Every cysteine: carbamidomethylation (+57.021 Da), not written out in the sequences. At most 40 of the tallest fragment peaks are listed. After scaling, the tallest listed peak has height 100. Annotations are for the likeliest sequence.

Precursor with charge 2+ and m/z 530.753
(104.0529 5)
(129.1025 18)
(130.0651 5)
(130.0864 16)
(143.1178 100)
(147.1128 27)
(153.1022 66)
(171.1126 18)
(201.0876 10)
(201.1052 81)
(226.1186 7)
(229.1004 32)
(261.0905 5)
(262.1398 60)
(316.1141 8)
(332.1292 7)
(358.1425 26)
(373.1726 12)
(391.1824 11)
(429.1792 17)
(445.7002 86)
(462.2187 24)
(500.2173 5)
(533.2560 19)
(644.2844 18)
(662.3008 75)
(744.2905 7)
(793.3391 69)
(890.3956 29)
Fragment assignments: 147.1128 [y1], 262.1398 [y2], 391.1824 [y3], 462.2187 [y4], 533.2560 [y5], 662.3008 [y6], 793.3391 [y7], 890.3956 [y8], 445.7002 [y8^2+], 171.1126 [b2], 129.1025 [y1-H2O], 130.0864 [y1-NH3], 373.1726 [y3-H2O], 644.2844 [y6-H2O], 153.1022 [b2-H2O], 143.1178 [a2], 201.0876 [int(EA)], 201.1052 [int(PM-CO)], 229.1004 [int(PM)], 261.0905 [int(ME)], 316.1141 [int(AED)], 332.1292 [int(MEA)], 358.1425 [int(PME)], 429.1792 [int(PMEA)], 500.2173 [int(PMEAA)], 104.0529 [imm M]
Proposed sequence: GLPMEAAEDK - high
Mods: none
Explained intensity: 98%
Bonds covered: 8 of 9
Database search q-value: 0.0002
Precursor neutral mass: 1059.491 Da

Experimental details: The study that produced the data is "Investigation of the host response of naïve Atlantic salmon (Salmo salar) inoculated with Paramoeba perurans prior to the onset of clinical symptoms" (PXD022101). The sample material stems from Salmo salar. Digestion enzyme: trypsin. Spectra from Q Exactive, fragmentation method HCD.